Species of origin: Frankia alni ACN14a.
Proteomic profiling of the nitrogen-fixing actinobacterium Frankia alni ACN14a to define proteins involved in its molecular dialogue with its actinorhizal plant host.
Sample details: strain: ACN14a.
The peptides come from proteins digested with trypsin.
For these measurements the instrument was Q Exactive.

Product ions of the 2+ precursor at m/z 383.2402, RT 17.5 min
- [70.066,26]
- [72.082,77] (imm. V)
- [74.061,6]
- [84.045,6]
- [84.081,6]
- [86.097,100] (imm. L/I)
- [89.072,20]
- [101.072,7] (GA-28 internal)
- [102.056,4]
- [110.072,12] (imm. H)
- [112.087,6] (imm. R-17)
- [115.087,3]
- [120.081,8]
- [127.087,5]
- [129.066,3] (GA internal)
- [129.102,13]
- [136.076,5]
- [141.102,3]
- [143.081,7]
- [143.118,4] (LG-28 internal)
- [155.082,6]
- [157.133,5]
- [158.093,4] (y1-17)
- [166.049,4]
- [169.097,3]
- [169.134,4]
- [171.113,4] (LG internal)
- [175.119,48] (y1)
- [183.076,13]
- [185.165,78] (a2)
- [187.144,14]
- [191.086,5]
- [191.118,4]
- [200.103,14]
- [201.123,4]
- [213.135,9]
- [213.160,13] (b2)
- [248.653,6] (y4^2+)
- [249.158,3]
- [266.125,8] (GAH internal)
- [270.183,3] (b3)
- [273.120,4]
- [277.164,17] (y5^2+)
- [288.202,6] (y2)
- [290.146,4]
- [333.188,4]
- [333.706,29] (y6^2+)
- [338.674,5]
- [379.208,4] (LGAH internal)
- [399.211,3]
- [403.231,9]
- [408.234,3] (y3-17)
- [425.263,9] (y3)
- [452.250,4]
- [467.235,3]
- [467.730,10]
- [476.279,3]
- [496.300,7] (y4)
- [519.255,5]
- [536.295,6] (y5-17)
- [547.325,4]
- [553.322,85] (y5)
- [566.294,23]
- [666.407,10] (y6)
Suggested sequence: VLGAHLR
Assignment confidence: 0.99
Other contenders: nothing close
Elemental formula: C34H60N12O8
Calculated monoisotopic mass: 764.4657 Da
Precursor mass error: +0.2 ppm
Bond coverage: 6 of 6
Measured neutral mass: 764.466 Da
Order not shown by the fragments: none